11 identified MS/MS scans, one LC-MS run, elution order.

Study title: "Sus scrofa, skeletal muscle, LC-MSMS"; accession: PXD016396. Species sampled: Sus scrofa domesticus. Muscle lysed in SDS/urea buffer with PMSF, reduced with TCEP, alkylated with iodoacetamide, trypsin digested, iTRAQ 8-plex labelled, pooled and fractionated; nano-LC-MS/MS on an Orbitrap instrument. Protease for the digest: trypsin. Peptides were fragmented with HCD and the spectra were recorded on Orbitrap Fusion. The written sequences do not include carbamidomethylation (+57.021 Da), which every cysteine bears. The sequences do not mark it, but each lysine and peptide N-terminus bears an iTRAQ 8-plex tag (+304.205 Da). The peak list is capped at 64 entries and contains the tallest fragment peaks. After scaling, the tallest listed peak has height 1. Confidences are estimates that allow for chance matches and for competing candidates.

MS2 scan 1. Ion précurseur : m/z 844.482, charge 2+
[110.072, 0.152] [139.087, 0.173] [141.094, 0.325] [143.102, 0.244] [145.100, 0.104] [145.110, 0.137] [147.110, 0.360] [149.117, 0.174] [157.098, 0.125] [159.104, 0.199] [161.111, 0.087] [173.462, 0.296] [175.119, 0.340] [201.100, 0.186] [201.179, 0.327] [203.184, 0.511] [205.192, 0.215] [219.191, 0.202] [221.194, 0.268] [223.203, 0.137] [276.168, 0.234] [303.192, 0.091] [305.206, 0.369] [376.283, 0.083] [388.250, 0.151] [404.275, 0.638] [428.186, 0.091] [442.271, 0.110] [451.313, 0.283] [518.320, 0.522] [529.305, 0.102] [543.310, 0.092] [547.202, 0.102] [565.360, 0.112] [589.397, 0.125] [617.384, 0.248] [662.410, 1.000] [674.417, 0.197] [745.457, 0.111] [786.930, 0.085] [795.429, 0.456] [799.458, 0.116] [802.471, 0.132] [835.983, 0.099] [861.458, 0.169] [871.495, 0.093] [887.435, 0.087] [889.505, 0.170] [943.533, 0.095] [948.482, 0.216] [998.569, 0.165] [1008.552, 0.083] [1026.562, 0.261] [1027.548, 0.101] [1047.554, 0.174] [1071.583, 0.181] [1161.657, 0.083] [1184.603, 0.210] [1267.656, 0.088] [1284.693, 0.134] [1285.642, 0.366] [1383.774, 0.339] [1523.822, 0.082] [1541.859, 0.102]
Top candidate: VNVGAGSHPNK (confidence 99%)
Marked peaks:
m/z 110.072: Imm-H
m/z 376.283: a1
m/z 404.275: b1
m/z 451.313: y1
m/z 518.320: b2
m/z 565.360: y2
m/z 589.397: a3
m/z 617.384: b3
m/z 662.410: y3
m/z 674.417: b4
m/z 745.457: b5
m/z 799.458: y4
m/z 802.471: b6
m/z 835.983: precursor-NH3^2+
m/z 871.495: b7-H2O
m/z 889.505: b7
m/z 943.533: y6
m/z 998.569: a8
m/z 1008.552: b8-H2O
m/z 1026.562: b8
m/z 1071.583: y8
m/z 1267.656: y10-NH3
m/z 1284.693: y10

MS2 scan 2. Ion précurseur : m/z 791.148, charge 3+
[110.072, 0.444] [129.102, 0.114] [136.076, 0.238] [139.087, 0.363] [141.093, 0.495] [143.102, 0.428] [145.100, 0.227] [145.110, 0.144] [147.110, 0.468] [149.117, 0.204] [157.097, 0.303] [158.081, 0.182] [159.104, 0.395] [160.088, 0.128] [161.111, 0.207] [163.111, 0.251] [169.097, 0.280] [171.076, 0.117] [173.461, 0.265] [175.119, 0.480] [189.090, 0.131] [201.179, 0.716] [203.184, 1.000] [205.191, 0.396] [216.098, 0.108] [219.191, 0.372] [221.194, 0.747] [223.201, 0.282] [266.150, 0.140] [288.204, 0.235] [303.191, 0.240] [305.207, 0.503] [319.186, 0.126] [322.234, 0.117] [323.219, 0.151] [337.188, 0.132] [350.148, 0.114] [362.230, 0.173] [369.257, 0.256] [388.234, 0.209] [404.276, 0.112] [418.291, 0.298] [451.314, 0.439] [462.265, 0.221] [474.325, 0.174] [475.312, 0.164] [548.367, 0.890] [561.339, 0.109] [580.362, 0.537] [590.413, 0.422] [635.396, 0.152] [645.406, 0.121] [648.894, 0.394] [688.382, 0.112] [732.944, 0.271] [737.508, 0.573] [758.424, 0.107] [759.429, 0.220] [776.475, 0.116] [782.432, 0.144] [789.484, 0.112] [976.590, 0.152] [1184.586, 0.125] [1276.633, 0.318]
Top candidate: KPLPDHVSIVEPK (confidence 99%)
Marked peaks:
m/z 110.072: Imm-H
m/z 369.257: b1^2+
m/z 451.314: y1
m/z 474.325: b3^2+
m/z 548.367: y2
m/z 580.362: b5^2+
m/z 648.894: b6^2+
m/z 732.944: b8-H2O^2+
m/z 737.508: b1
m/z 776.475: y4
m/z 789.484: b9-H2O^2+
m/z 976.590: y6

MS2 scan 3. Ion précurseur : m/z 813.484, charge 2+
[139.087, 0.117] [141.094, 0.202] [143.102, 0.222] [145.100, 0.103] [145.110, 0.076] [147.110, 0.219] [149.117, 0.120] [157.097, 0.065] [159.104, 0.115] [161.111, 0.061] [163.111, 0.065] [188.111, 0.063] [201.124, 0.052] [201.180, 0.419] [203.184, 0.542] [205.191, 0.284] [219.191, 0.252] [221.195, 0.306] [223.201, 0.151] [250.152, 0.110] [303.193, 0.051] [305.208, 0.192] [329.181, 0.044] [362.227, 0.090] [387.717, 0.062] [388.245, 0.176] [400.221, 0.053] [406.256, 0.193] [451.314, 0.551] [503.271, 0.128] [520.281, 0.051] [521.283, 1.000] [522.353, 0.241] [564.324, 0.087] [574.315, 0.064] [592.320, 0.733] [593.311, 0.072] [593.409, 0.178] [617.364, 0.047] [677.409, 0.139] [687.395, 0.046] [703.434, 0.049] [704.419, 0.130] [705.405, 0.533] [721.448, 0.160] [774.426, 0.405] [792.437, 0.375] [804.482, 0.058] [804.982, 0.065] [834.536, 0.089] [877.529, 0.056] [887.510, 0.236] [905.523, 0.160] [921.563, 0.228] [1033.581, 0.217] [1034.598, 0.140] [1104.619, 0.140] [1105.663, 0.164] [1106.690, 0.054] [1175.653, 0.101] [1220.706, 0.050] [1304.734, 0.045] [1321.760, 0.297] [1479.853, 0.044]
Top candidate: TDAISIQAAK (confidence 99%)
Marked peaks:
m/z 201.124: int(IS)
m/z 329.181: int(SIQ)
m/z 400.221: int(SIQA)
m/z 406.256: b1
m/z 451.314: y1
m/z 503.271: b2-H2O
m/z 521.283: b2
m/z 522.353: y2
m/z 564.324: a3
m/z 574.315: b3-H2O
m/z 592.320: b3
m/z 677.409: a4
m/z 687.395: b4-H2O
m/z 703.434: y4-H2O
m/z 704.419: y4-NH3
m/z 705.405: b4
m/z 721.448: y4
m/z 774.426: b5-H2O
m/z 792.437: b5
m/z 804.482: precursor-H2O^2+
m/z 804.982: precursor-NH3^2+
m/z 834.536: y5
m/z 877.529: a6
m/z 887.510: b6-H2O
m/z 905.523: b6
m/z 921.563: y6
m/z 1033.581: b7
m/z 1104.619: b8
m/z 1175.653: b9
m/z 1220.706: y9

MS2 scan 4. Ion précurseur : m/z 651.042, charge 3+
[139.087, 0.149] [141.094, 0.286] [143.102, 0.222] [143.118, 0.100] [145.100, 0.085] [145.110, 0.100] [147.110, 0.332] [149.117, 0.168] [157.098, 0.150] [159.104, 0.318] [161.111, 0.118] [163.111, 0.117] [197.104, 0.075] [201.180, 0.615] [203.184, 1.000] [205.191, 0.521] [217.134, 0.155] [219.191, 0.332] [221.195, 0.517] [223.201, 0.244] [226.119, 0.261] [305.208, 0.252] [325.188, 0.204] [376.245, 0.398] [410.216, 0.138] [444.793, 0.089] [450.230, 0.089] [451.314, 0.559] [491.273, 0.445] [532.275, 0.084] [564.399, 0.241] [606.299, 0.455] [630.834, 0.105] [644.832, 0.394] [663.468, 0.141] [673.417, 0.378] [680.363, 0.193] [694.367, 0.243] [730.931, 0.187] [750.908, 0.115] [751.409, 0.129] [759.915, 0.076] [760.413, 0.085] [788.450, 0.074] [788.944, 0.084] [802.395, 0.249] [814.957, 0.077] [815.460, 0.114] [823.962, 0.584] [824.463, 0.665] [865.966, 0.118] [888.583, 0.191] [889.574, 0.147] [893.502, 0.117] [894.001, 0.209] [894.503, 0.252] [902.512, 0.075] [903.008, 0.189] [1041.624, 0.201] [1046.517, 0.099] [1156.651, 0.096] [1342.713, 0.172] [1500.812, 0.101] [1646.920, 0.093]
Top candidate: ADDGRPFPQVIK (confidence 99%)
Marked peaks:
m/z 325.188: int(PQV)
m/z 376.245: b1
m/z 410.216: b5^2+
m/z 444.793: y5^2+
m/z 450.230: b6-NH3^2+
m/z 451.314: y1
m/z 491.273: b2
m/z 532.275: b7^2+
m/z 564.399: y2
m/z 606.299: b3
m/z 644.832: b9^2+
m/z 663.468: y3
m/z 673.417: y9^2+
m/z 694.367: b10^2+
m/z 730.931: y10^2+
m/z 750.908: b11^2+
m/z 751.409: b11^2+ isotope
m/z 788.450: y11^2+
m/z 788.944: y11^2+ isotope
m/z 802.395: b5-NH3
m/z 888.583: y5
m/z 1046.517: b7-NH3
m/z 1500.812: b11

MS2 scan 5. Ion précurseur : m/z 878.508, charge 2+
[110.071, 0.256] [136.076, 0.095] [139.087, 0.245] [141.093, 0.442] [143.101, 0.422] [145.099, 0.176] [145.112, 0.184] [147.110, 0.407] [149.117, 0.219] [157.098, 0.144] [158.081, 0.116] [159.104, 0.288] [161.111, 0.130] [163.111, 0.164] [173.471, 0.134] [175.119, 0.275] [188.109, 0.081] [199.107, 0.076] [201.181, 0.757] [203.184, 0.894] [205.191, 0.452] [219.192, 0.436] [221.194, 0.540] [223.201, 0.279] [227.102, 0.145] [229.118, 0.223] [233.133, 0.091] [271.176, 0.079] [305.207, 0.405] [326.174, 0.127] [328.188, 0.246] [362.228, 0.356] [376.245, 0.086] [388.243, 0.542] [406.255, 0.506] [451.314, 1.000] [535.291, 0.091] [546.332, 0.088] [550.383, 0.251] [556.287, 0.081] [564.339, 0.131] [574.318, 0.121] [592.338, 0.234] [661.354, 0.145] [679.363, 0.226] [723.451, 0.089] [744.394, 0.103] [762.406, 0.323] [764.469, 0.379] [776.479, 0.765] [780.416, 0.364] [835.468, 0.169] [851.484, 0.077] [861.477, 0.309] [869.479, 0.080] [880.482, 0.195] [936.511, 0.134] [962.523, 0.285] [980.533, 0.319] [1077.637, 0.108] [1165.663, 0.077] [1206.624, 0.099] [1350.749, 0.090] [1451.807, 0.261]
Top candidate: TWSTVTPEVK (confidence 99%)
Marked peaks:
m/z 406.255: b1
m/z 451.314: y1
m/z 550.383: y2
m/z 564.339: a2
m/z 574.318: b2-H2O
m/z 592.338: b2
m/z 661.354: b3-H2O
m/z 679.363: b3
m/z 762.406: b4-H2O
m/z 776.479: y4
m/z 780.416: b4
m/z 861.477: b5-H2O
m/z 962.523: b6-H2O
m/z 980.533: b6
m/z 1077.637: y7
m/z 1206.624: b8
m/z 1350.749: y9

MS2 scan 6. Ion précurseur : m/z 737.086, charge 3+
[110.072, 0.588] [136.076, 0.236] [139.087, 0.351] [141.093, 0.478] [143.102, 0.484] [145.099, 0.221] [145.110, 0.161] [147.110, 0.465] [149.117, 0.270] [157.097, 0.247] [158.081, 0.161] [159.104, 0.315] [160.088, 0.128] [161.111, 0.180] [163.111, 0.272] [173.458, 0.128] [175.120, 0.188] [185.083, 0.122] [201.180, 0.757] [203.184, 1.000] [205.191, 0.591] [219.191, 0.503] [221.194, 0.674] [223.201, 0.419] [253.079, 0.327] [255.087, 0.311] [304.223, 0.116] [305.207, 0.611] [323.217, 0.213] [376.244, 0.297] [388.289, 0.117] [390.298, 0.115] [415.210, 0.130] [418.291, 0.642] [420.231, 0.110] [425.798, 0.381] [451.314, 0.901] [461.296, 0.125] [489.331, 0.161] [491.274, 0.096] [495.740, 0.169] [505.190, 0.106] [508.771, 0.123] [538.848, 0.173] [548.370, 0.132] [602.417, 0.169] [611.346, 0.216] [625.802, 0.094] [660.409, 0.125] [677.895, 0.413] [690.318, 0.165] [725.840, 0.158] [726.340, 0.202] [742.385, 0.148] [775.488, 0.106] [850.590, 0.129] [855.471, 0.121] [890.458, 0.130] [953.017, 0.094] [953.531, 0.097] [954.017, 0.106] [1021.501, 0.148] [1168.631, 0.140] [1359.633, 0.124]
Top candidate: LKPEYDIMCK (confidence 99%)
Marked peaks:
m/z 136.076: Imm-Y
m/z 390.298: a1
m/z 418.291: b1
m/z 425.798: b2^2+
m/z 451.314: y1
m/z 505.190: int(PEYD)
m/z 538.848: b4^2+
m/z 611.346: y2
m/z 677.895: b6^2+
m/z 742.385: y3
m/z 850.590: b2
m/z 855.471: y4
m/z 1359.633: y8

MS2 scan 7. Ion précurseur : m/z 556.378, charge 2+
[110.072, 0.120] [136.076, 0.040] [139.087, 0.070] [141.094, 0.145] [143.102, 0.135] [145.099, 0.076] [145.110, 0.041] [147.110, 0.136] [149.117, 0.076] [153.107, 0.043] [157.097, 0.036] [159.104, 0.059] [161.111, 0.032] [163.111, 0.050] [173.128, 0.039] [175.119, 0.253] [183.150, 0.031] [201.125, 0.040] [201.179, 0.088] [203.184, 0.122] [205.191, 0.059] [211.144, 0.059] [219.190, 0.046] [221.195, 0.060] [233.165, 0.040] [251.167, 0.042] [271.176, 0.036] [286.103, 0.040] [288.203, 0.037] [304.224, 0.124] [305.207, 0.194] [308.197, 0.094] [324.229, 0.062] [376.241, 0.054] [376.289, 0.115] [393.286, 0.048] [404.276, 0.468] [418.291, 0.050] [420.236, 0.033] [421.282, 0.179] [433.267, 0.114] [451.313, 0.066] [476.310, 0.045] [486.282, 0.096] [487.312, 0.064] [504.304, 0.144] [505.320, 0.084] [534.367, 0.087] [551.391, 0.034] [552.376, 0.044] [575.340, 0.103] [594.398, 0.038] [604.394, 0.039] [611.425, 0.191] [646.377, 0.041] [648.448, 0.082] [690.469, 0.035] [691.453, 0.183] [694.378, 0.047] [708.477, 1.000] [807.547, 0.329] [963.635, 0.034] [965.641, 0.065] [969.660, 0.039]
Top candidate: VPPLLIR (confidence 95%)
Marked peaks:
m/z 175.119: y1
m/z 271.176: y2-NH3
m/z 288.203: y2
m/z 308.197: int(PPL)
m/z 324.229: int(PLL)
m/z 376.289: a1
m/z 421.282: int(PPLL)
m/z 534.367: int(PPLLI)
m/z 594.398: y5-NH3
m/z 611.425: y5
m/z 691.453: y6-NH3
m/z 708.477: y6

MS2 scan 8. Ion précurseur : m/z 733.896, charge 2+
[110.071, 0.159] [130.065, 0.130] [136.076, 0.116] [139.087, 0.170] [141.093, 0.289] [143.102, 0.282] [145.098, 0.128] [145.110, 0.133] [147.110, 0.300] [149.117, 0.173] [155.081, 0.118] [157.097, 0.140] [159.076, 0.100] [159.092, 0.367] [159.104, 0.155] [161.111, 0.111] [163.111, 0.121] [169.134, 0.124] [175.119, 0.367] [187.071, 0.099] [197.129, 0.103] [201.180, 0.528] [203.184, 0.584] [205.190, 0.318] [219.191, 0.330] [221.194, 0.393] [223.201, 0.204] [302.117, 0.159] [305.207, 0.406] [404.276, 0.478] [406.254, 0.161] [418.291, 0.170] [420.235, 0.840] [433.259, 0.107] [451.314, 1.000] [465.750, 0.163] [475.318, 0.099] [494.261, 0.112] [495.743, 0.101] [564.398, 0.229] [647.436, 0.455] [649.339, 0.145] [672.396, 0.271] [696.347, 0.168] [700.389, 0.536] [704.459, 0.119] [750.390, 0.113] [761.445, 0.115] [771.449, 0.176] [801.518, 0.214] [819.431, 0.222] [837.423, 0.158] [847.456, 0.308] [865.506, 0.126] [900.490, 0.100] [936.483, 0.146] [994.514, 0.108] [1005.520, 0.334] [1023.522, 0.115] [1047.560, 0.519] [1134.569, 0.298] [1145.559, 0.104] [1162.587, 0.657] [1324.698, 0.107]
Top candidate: DFELNALNAR (confidence 90%)
Marked peaks:
m/z 175.119: y1
m/z 420.235: b1
m/z 696.347: b3
m/z 771.449: y7
m/z 900.490: y8
m/z 994.514: b6
m/z 1047.560: y9

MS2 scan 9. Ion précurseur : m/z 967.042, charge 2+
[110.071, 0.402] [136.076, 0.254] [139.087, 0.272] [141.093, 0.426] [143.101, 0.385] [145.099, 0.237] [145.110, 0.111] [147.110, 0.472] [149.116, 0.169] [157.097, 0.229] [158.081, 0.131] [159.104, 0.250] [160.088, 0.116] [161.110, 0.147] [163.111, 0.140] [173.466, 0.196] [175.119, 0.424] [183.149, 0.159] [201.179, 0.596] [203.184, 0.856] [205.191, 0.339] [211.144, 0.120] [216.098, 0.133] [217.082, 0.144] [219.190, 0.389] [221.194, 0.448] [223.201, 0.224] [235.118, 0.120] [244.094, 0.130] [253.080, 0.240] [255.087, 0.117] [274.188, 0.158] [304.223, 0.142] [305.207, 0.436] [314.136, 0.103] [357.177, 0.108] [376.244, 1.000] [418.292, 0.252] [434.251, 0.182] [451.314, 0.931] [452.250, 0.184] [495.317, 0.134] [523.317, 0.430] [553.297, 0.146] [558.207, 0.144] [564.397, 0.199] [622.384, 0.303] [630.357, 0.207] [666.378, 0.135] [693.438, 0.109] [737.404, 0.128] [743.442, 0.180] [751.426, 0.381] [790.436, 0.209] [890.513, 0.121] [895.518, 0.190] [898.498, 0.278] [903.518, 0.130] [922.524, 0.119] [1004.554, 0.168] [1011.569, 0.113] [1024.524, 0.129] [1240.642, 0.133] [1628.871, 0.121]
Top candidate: AFVEFLNDEIK (confidence 99%)
Marked peaks:
m/z 376.244: b1
m/z 451.314: y1
m/z 495.317: a2
m/z 523.317: b2
m/z 564.397: y2
m/z 622.384: b3
m/z 693.438: y3
m/z 751.426: b4
m/z 898.498: b5
m/z 922.524: y5
m/z 1011.569: b6
m/z 1240.642: b8

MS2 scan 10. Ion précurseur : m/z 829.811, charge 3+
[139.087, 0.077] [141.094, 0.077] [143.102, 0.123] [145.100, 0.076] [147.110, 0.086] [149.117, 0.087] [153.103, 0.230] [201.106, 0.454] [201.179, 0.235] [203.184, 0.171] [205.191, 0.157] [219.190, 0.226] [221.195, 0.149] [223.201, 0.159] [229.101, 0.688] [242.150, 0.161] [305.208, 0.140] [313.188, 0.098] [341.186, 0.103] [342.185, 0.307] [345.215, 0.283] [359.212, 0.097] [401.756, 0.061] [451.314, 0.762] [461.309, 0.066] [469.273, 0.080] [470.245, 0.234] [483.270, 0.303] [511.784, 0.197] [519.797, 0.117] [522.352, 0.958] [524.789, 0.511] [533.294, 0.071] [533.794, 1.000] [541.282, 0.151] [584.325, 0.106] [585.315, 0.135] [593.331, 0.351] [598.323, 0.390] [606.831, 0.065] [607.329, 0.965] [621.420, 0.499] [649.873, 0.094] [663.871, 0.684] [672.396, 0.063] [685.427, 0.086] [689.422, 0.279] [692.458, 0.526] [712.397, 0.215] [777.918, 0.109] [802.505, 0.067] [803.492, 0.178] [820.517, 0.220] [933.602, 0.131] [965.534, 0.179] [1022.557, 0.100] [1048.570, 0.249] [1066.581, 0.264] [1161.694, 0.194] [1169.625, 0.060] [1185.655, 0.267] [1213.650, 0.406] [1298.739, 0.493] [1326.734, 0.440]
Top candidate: RIDFETFLPMLQAVAK (confidence 99%)
Marked peaks:
m/z 201.106: int(PM-CO)
m/z 229.101: int(PM)
m/z 242.150: int(LQ)
m/z 313.188: int(LQA)
m/z 342.185: int(LPM)
m/z 345.215: b3^2+
m/z 451.314: y1
m/z 461.309: b1
m/z 470.245: int(PMLQ)
m/z 483.270: b5^2+
m/z 522.352: y2
m/z 524.789: b6-H2O^2+
m/z 533.794: b6^2+
m/z 541.282: int(PMLQA)
m/z 598.323: b7-H2O^2+
m/z 607.329: b7^2+
m/z 621.420: y3
m/z 663.871: b8^2+
m/z 672.396: b3-NH3
m/z 689.422: b3
m/z 692.458: y4
m/z 712.397: b9^2+
m/z 777.918: b10^2+
m/z 803.492: y5-NH3
m/z 820.517: y5
m/z 933.602: y6
m/z 965.534: b5
m/z 1048.570: b6-H2O
m/z 1066.581: b6
m/z 1161.694: y8
m/z 1185.655: a7
m/z 1213.650: b7
m/z 1298.739: a8
m/z 1326.734: b8

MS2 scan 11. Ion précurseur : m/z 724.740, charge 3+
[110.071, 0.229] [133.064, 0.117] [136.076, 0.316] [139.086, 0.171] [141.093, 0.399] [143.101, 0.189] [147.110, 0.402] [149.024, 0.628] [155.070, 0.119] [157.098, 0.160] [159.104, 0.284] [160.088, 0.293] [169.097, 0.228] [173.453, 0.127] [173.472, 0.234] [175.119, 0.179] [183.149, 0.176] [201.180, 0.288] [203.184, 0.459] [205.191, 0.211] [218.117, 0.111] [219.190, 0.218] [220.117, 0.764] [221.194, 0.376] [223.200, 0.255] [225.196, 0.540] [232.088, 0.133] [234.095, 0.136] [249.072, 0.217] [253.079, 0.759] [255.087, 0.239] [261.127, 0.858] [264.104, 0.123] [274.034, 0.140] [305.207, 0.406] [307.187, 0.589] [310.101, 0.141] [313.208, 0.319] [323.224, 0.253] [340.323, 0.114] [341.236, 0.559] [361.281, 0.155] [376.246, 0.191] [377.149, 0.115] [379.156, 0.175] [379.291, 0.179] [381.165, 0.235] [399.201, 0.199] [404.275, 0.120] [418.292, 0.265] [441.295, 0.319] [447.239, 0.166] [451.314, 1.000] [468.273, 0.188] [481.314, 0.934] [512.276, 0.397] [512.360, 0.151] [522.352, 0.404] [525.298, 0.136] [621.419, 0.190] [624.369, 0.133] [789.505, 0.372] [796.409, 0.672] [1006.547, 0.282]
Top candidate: YGVGDPIFTEPAVAK (confidence 99%)
Marked peaks:
m/z 136.076: Imm-Y
m/z 451.314: y1
m/z 468.273: b1
m/z 522.352: y2
m/z 525.298: b2
m/z 621.419: y3
m/z 624.369: b3
m/z 789.505: y5
m/z 796.409: b5
m/z 1006.547: b7